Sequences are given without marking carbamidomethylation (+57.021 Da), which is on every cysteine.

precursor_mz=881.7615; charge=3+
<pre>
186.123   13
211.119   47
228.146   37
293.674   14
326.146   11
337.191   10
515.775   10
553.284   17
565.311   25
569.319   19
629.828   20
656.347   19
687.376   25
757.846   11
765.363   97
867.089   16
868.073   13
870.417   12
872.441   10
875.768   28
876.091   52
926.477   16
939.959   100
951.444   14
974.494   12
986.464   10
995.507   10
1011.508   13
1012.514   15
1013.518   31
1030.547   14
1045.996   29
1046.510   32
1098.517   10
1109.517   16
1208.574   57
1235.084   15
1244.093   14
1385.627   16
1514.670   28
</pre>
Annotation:
- b2-NH3, 211.119
- b2, 228.146
- y5²⁺, 293.674
- internal PNN, 326.146
- y6²⁺, 337.191
- y10²⁺, 515.775
- b5, 553.284
- y11²⁺, 565.311
- y5-NH3, 569.319
- y12²⁺, 629.828
- y6-NH3, 656.347
- b13²⁺, 757.846
- b7, 765.363
- precursor-H2O³⁺, 875.768
- precursor-NH3³⁺, 876.091
- y9-NH3, 926.477
- y17²⁺, 939.959
- b8, 951.444
- y10-NH3, 1013.518
- y10, 1030.547
- y19²⁺, 1045.996
- b10, 1109.517
- y22²⁺, 1208.574
- b23²⁺, 1235.084
- b12, 1385.627
- b13, 1514.670
Top candidate: ARPNNPDWGTFEEVSGNVSPGTRR
Confidence in the match: 90%
Mods: none
Elemental formula: C112H171N37O38
Precursor mass error: +1.5 ppm
Species: Homo sapiens
Stretches of unproven order: A1-R2, P3-N5, P6-D7, G9-T10, F11-E12, S15-V18, P20-R23

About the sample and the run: Sample: Homo sapiens. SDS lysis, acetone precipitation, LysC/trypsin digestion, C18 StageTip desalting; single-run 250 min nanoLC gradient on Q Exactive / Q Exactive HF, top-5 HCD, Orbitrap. Sample conditions: material: high-grade serous ovarian tumour tissue; clinical group: high-grade serous ovarian cancer. For these spectra the fragmentation method was HCD.